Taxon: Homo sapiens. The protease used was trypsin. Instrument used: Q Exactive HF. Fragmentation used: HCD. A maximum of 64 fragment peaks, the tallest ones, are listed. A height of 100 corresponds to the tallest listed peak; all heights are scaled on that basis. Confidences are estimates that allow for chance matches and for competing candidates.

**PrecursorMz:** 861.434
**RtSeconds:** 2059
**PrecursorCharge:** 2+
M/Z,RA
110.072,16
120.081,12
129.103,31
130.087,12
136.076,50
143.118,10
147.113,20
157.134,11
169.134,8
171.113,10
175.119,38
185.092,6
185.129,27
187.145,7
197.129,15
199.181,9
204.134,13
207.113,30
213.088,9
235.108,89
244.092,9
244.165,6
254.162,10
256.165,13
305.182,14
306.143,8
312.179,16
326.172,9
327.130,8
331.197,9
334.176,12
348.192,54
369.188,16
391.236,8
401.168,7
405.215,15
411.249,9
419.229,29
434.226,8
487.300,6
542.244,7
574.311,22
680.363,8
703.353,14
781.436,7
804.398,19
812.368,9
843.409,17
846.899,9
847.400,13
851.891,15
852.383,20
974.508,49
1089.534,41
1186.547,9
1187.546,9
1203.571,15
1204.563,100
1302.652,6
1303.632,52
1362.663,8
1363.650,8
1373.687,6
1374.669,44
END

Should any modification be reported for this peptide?
Yes; deamidation on N6.

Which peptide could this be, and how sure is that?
{"YAIAVN(deam)DLGTEYVHR": "99%"}

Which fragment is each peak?
Imm-H (110.072), Imm-Y (136.076), AV-CO internal (143.118), AI-CO internal (157.134), AV internal (171.113), y1 (175.119), AI internal (185.129), a2 (207.113), b2 (235.108), AIA internal (256.165), y2 (312.179), b3 (348.192), a4 (391.236), AVN(deam)D internal (401.168), y3 (411.249), b4 (419.229), y4 (574.311), y5 (703.353), y6 (804.398), y8 (974.508), y9 (1089.534), y10-H2O (1186.547), y10-NH3 (1187.546), y10 (1204.563), y11 (1303.632), y12 (1374.669)

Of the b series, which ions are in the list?
b2, b3 and b4.

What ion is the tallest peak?
For m/z 1204.563, the assignment is y10: the last 10 residues (NDLGTEYVHR), charge 1+.

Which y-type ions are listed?
y1, y2, y3, y4, y5, y6, y8, y9, y10, y11 and y12.

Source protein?
Glutaminase kidney isoform, mitochondrial (GLS, O94925), residues 293 to 307.